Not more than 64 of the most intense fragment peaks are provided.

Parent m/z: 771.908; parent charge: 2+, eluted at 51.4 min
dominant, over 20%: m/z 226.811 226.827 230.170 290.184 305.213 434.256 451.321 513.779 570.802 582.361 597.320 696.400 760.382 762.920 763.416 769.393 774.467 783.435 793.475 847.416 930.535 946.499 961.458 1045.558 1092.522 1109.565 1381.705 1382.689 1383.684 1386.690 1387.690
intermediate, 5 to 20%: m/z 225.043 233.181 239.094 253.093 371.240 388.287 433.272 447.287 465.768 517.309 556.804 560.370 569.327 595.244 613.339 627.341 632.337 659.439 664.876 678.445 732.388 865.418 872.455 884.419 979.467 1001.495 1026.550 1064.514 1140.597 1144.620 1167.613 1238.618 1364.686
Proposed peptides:
1. [+304.2071]-EYYSNMK[+304.2071] - 99%
Elemental formula: C57[13C]14H109N11[15N]4O20S
Calculated monoisotopic mass: 1541.8045 Da
Share of listed intensity explained: 28%
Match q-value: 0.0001
Protein match: L-aspartate oxidase (nadB, Q6MIM7)
Position in protein: 477-483
Order not shown by the fragments: none
Ions assigned: 451.321 y1 | 434.256 b1 | 597.320 b2 | 961.458 b5 | 946.499 y5 | 783.435 y4 | 305.213 intact tag | 582.361 y2 | 1109.565 y6 | 760.382 b3 | 696.400 y3 | 847.416 b4 | 732.388 a3 | 569.327 a2

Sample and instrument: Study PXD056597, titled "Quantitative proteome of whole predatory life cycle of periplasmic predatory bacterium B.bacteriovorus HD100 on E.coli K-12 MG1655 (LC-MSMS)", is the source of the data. Species of origin: Bdellovibrio bacteriovorus HD100. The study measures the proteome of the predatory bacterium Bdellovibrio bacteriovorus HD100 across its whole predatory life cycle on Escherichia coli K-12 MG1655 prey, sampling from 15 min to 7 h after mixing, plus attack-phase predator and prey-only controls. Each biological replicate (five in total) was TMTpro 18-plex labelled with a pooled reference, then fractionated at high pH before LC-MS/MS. Sample details: strain: HD100 and K-12 MG1655; material: cell pellet; genotype: wild type; medium: Ca/HEPES buffer. Digested with trypsin. Note that the instrument was Orbitrap Fusion Lumos.